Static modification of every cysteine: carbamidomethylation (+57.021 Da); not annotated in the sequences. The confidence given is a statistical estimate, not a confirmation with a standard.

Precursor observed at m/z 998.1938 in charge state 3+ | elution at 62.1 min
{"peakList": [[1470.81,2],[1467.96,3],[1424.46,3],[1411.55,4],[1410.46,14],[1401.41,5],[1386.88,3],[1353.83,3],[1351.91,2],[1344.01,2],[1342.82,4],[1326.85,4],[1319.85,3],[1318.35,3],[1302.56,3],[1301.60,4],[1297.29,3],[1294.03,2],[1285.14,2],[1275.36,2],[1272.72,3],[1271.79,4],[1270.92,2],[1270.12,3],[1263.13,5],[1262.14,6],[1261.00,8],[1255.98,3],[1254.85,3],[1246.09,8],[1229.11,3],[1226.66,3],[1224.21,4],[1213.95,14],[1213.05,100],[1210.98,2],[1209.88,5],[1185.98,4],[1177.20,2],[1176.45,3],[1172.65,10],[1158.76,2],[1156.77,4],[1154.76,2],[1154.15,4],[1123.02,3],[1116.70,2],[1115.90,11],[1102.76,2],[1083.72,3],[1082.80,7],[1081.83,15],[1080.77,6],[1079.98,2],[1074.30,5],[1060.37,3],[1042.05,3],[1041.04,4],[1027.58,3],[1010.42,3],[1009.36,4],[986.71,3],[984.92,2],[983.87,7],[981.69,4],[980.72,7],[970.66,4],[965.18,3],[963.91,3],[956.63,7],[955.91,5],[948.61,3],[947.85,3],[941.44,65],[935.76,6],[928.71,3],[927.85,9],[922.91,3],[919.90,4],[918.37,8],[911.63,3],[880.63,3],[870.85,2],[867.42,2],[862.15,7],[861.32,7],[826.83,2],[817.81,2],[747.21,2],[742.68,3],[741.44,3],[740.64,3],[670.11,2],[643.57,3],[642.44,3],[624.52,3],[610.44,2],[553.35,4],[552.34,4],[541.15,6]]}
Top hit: NNILSQASQAMLAQANQQPQN(deam)VLQLLR
Estimated probability: 0.25
Competing matches: NNILSQASQAMLAQANQQPQ(deam)NVLQLLR - 0.25; NNILSQASQAMLAQANQQPQNVLQ(deam)LLR - 0.15; NNILSQASQAMLAQANQQ(deam)PQNVLQLLR - 0.05
Localization is not certain.
Measured neutral mass: 2991.560 Da
Annotated peaks (top candidate): {"y16²⁺": 918.37, "b10": 1027.58, "y9": 1081.83, "y9 13C": 1082.80, "b11": 1158.76, "y10": 1209.88, "y10 13C": 1210.98, "y23-H2O²⁺": 1261.00, "b12": 1271.79, "b12 13C": 1272.72, "b13": 1342.82, "b13 13C": 1344.01, "b14": 1470.81}

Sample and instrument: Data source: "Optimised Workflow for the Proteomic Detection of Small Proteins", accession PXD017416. The sample was prepared from Bacillus subtilis subsp. subtilis str. 168. The sample: strain: 168 trp+; material: cells (intracellular proteins); extract: Lys-C digest; method: LTQ Orbitrap Elite, CID. Fragmented using CID. The fragment scans are low resolution (about ±0.5 m/z).